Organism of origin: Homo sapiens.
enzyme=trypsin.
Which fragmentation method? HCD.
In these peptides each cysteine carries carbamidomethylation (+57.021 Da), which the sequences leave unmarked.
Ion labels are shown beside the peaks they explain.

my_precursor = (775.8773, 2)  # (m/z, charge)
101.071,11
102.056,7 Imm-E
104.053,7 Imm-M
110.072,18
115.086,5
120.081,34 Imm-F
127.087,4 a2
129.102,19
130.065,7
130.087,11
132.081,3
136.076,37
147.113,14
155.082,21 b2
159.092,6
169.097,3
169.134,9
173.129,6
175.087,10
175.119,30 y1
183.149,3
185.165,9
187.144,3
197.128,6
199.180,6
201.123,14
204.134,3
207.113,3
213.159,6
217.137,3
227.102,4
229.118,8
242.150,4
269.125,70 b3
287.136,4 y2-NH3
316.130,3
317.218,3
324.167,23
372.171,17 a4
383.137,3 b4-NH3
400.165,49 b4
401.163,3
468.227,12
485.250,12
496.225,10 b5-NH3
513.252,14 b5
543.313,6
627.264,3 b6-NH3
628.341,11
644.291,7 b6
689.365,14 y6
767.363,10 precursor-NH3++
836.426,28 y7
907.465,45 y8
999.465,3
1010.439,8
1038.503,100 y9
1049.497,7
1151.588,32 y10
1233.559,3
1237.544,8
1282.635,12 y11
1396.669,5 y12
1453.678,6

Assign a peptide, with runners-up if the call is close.
1. PGNMIMAFSNLAER | secure